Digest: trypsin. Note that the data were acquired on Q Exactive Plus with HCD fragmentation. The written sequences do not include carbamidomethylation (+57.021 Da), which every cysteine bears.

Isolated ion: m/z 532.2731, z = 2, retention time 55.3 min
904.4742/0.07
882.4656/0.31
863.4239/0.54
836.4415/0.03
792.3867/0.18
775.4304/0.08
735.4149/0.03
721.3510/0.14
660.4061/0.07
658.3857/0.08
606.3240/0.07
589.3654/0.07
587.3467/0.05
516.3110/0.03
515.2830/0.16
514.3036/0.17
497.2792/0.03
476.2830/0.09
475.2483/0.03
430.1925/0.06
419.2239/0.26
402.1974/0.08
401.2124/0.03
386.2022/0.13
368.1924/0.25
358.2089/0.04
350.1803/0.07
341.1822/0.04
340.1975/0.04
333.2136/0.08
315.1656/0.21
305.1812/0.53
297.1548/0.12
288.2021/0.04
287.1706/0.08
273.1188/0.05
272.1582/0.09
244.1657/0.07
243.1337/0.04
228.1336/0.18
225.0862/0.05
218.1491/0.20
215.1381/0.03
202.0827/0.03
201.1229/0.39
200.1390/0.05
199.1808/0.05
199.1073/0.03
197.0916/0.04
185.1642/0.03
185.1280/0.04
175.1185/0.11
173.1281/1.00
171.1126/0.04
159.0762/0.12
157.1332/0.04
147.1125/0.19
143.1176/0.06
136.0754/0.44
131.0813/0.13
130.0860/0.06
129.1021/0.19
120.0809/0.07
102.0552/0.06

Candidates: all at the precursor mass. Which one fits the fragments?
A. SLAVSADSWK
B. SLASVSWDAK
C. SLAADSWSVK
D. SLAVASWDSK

Answer: C
Matched fragment ions of the b and y series: 5 for A, 6 for B, 8 for C and 5 for D.

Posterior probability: 99%
Labelled peaks:
a2: 173.1281
y8: 863.4239
b2: 201.1229
y1: 147.1125
y1-H2O: 129.1021
y7: 792.3867
y6: 721.3510
b3: 272.1582
y3: 333.2136
y5: 606.3240
a3: 244.1657
y1-NH3: 130.0860